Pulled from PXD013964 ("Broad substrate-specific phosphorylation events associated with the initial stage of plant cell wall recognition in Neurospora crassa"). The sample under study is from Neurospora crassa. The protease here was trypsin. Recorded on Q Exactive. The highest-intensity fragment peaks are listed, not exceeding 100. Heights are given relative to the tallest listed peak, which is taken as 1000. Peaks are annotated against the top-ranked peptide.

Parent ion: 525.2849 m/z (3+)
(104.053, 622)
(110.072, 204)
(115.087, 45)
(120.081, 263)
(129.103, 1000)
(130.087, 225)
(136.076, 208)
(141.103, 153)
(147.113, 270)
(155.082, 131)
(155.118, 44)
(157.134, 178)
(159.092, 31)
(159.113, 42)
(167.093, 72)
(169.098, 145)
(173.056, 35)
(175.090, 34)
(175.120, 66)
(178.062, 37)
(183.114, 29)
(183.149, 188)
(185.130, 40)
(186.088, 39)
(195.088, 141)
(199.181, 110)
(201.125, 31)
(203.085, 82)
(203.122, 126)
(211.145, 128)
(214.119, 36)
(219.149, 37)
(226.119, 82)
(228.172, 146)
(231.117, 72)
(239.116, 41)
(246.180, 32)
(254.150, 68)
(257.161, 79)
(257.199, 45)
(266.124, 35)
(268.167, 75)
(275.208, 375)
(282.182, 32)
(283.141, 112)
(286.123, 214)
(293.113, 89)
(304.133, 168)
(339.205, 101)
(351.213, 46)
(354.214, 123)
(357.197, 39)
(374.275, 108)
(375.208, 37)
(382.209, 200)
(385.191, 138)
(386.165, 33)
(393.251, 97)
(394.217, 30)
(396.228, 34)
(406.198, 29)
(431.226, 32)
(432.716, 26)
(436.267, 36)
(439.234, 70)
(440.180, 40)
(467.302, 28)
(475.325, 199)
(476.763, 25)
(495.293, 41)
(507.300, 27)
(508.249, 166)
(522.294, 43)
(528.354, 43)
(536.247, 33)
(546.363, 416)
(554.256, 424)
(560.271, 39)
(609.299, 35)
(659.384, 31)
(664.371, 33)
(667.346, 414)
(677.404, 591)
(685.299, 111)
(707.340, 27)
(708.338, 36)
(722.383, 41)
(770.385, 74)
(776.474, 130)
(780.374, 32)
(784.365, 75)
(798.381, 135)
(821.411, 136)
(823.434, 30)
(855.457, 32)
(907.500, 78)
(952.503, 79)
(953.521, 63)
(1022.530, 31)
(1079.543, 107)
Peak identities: 147.113 y1, 275.208 y2, 374.275 y3, 475.325 y4, 546.363 y5, 677.404 y6, 776.474 y7, 907.500 y8, 1022.530 y9, 1079.543 y10, 211.145 b2, 282.182 b3, 339.205 b4, 396.228 b5, 495.293 b6, 667.346 b8, 798.381 b9, 129.103 y1-H2O, 130.087 y1-NH3, 257.199 y2-H2O, 528.354 y5-H2O, 659.384 y6-H2O, 722.383 y15-NH3 2+, 780.374 b9-H2O, 183.149 a2, 467.302 a6, 770.385 a9, 186.088 internal-AGG, 214.119 internal-GGV, 226.119 internal-PAG, 283.141 internal-PAGG, 286.123 internal-MAT-H2O, 304.133 internal-MAT, 382.209 internal-PAGGV, 439.234 internal-PAGGVG, 104.053 imm M
Top hit: LPAGGVGDMVMATVKK
Probability correct: 99%
Other possibilities: nothing close
Modifications: none; Explained intensity: 56%; Backbone bonds with an ion: 14 of 15; Protein: 60S ribosomal protein L23 (NCU02905, Q7SHJ9); Position in protein: 51-66; Protein's organism: Neurospora crassa